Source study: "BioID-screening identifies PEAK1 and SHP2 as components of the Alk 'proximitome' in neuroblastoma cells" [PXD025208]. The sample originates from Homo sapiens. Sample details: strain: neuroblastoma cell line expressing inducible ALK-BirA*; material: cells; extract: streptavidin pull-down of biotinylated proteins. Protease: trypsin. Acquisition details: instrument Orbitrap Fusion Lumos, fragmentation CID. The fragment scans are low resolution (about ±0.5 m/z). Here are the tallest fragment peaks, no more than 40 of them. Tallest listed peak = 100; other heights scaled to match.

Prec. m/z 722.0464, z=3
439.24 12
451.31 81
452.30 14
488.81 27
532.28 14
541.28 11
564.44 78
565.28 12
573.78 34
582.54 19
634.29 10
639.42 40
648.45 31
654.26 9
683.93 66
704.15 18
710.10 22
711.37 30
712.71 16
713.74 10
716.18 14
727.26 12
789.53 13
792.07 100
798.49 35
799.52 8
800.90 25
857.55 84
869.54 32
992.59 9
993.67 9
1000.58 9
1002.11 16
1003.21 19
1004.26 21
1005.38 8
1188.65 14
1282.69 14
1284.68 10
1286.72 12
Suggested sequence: [+304.2071]-GAC[+45.9877]ASHVSTMASFLK[+304.2071] - very strong
Elemental formula: C81[13C]14H156N20[15N]4O26S3
Monoisotopic mass: 2163.1136 Da
Precursor error: +1.7 ppm
Bond coverage: 11 of 14
Precursor neutral mass: 2163.117 Da
Residues whose order the peaks leave open: G1-C3, A4-S5
Matched peaks: b6^2 = 439.24 | y1 = 451.31 | y1 13C = 452.30 | b7^2 = 488.81 | b8^2 = 532.28 | y2 = 564.44 | y2 13C = 565.28 | b9-18^2 = 573.78 | b10-18^2 = 639.42 | b10^2 = 648.45 | b11^2 = 683.93 | y3 = 711.37 | y10^2 = 712.71 | p-18^3 = 716.18 | b12^2 = 727.26 | y12^2 = 792.07 | y4 = 798.49 | y4 13C = 799.52 | b13^2 = 800.90 | b14^2 = 857.55 | y5 = 869.54 | y6 = 1000.58 | y8 = 1188.65